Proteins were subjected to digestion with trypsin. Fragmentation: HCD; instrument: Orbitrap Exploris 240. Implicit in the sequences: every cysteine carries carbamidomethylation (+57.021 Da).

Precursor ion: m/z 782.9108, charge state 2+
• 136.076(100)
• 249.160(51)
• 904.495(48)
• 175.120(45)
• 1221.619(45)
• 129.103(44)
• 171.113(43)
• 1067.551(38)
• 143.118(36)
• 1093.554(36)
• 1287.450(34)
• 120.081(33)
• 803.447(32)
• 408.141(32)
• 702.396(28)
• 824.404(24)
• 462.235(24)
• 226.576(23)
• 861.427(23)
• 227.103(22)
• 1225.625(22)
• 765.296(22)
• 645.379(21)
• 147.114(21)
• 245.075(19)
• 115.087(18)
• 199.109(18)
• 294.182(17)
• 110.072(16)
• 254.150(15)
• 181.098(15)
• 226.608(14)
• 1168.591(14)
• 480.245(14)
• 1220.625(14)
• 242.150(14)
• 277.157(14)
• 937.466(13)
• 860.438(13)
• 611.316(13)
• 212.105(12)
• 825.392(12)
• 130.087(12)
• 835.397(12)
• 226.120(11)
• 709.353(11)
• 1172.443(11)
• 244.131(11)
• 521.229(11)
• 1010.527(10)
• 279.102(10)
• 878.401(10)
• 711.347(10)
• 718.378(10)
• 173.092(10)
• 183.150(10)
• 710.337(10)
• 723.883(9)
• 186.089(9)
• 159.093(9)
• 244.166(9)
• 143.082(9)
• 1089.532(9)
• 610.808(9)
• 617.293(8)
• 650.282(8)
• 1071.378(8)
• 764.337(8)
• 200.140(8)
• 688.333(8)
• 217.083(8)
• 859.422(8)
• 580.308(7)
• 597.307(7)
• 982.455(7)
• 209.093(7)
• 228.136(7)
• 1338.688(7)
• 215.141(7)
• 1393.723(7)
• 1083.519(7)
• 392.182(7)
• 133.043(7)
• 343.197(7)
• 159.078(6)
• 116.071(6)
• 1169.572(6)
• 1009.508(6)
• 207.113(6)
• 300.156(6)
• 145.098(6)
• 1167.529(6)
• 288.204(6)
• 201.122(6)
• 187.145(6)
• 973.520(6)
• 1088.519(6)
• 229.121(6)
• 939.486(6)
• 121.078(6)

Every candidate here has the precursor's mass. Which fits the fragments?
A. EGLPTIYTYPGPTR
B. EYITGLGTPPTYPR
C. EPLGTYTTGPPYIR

The peptide is EPLGTYTTGPPYIR (C).

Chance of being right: 99%
Assignments: 136.076 (imm Y), 175.120 (y(1)), 199.109 (a(2)), 209.093 (b(2)-H2O), 227.103 (b(2)), 288.204 (y(2)), 480.245 (b(5)-H2O), 645.379 (y(5)), 702.396 (y(6)), 718.378 (y(13) 2+), 803.447 (y(7)), 904.495 (y(8)), 1067.551 (y(9)), 1168.591 (y(10)), 1225.625 (y(11)), 1338.688 (y(12))